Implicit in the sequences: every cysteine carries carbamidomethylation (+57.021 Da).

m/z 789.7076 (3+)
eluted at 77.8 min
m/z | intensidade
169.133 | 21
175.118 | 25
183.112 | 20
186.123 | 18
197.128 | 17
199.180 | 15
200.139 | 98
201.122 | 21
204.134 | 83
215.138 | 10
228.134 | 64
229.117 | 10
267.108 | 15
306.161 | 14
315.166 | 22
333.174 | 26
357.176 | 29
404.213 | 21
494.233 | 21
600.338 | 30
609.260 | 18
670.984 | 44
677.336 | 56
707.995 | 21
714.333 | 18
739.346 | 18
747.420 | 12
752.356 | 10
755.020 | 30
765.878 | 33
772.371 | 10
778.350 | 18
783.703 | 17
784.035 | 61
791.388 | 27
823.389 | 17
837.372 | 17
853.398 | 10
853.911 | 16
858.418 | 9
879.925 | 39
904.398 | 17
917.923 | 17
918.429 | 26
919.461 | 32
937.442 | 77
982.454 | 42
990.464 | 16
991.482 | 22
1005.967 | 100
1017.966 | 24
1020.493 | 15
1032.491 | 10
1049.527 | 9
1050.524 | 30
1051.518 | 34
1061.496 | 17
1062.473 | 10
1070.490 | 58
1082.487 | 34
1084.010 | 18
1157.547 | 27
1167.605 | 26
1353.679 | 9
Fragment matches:
186.123	y2-H2O+
200.139	a2+
201.122	int(DL-CO)
204.134	y2+
228.134	b2+
229.117	int(DL)
267.108	int(EH)
315.166	y3-H2O+
333.174	y3+
357.176	b3+
404.213	y4+
494.233	b4+
609.260	b5+
670.984	y17+++
739.346	b12++
765.878	y13++
783.703	precursor-H2O+++
784.035	precursor-NH3+++
823.389	y14++
837.372	b7+
853.398	b14++
879.925	y15++
917.923	b15++
918.429	b15++ M+1
937.442	y16++
982.454	b16++
1005.967	y17++
1017.966	b17++
1061.496	y18-H2O++
1070.490	y18++
1082.487	b18++
First choice: NLEHDLDNIREQVEEEAEGK 99%
Modifications: none | Elemental formula: C97H155N29O40 | Error: +1.0 ppm | Intensity explained: 63% | Measured neutral mass: 2366.101 Da

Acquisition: This sample is of Nasonia vitripennis origin. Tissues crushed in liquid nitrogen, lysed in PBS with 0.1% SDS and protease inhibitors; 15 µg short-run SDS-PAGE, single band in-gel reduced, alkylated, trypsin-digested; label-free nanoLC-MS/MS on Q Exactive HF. Peptides were produced with trypsin as the protease. The instrument used was Q Exactive HF.